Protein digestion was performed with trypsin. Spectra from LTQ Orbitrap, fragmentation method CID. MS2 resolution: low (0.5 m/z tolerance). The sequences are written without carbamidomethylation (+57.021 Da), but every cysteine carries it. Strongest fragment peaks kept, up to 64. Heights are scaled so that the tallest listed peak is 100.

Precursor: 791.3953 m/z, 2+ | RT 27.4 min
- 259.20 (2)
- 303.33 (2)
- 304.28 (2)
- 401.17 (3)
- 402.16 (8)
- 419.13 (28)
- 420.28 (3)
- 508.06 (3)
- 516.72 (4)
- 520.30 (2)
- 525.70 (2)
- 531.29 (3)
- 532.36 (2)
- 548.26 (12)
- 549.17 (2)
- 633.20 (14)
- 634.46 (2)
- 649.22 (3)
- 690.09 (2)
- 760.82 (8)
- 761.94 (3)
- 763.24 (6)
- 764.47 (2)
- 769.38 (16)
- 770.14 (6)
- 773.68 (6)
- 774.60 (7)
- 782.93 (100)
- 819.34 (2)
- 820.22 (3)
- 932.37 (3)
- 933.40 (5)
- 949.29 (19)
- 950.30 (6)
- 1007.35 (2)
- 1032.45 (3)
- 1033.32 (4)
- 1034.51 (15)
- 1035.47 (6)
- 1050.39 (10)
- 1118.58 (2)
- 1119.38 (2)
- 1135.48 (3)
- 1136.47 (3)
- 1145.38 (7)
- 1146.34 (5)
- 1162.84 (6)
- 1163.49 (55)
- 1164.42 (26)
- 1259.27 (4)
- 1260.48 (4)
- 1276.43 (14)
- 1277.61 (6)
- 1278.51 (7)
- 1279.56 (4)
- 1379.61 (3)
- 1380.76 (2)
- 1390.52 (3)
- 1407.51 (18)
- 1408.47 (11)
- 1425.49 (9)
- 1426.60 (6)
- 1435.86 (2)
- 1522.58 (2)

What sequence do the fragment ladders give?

The precursor, m/z 791.3953 with charge state 2+, has neutral mass 1580.776 Da.

y ions read from the C-terminal end; the starting point is water plus a proton (19.018):
y(n) 633.20: +614.18 = unidentified residues
y(n) 819.34: +186.14 = a gap, perhaps W, or A + D, or E + G, or S + V
y(n) 933.40: +114.06 = N
y(n) 1034.51: +101.11 = T
y(n) 1163.49: +128.98 = E
y(n) 1278.51: +115.02 = D
y(n) 1425.49: +146.98 = F
Intact peptide (MH+) less the final y ion: 156.29 = R

b ions read from the N-terminal end; the starting point is a proton (1.007):
b(n) 548.26: +547.25 = unidentified residues
b(n) 649.22: +100.96 = T
b(n) 763.24: +114.02 = N
b(n) 820.22: +56.98 = G
b(n) 949.29: +129.07 = E
b(n) 1050.39: +101.10 = T
b(n) 1276.43: +226.04 = a gap, perhaps E + P, or L/I + L/I
b(n) 1407.51: +131.08 = M
Whole peptide (MH+, less water) minus the last b ion: 156.26 = R

Partial sequence: RFDETNGET(226.04 Da)MR.

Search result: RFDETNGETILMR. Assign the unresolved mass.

IL accounts for the 226.04 gap (calc. 226.168).
Peptide mass: 1580.762 Da (calculated).

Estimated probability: 0.99
Explained peaks: 402.16 is y3-NH3 or b3-NH3, 419.13 is b3 or y3, 520.30 is a4, 548.26 is b4, 549.17 is b4 isotope, 633.20 is y5, 649.22 is b5, 763.24 is b6, 819.34 is y7, 820.22 is b7, 932.37 is b8-NH3, 933.40 is y8, 949.29 is b8, 950.30 is b8 isotope, 1032.45 is b9-H2O, 1033.32 is b9-NH3, 1034.51 is y9, 1035.47 is y9 isotope, 1050.39 is b9, 1135.48 is a10, 1163.49 is y10, 1164.42 is y10 isotope, 1260.48 is y11-H2O, 1276.43 is b11, 1277.61 is b11 isotope, 1278.51 is y11, 1279.56 is y11 isotope, 1379.61 is a12, 1390.52 is b12-NH3, 1407.51 is b12, 1408.47 is b12 isotope, 1425.49 is y12, 1426.60 is y12 isotope